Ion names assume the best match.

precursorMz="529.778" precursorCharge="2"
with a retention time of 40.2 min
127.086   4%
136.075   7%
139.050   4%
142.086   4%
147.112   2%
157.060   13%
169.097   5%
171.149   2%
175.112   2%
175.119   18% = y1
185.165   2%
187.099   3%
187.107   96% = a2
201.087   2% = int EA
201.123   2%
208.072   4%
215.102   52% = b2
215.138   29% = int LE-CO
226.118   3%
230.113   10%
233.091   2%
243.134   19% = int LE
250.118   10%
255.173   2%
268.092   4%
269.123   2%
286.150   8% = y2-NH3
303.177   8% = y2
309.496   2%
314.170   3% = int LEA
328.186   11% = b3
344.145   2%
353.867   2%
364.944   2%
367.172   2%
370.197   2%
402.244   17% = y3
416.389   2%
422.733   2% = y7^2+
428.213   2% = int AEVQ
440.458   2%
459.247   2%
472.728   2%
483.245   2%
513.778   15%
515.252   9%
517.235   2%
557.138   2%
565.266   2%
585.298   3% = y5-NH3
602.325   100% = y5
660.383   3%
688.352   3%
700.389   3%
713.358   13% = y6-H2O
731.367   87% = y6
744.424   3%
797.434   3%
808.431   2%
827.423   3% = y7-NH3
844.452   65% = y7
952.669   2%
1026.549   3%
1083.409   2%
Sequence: DVLEAEVQR
Confidence in the match: firm, 99%
PTMs: none
Monoisotopic mass: 1057.5404 Da
Matched intensity: 77%
Cleavages seen: 6 of 8
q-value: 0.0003
Protein match: Glutamate synthase (THSYN_07090, A0A2K8U5A5)
Species: Candidatus Thiodictyon
Order not fixed by the main ion series: D1-V2, A5-E6

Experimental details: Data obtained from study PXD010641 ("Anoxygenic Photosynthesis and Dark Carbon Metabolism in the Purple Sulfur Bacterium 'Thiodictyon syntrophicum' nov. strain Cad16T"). Sample origin: Candidatus Thiodictyon syntrophicum str. Cad16. Experimental condition: strain: Cad16T; genome: GCA_002813775.1; material: cells from in situ dialysis bag culture; medium: autotrophic Pfennig's medium II; setting: Lake Cadagno chemocline, in situ. Proteolysis: trypsin. For these measurements the instrument was Q Exactive and fragmentation was done by HCD.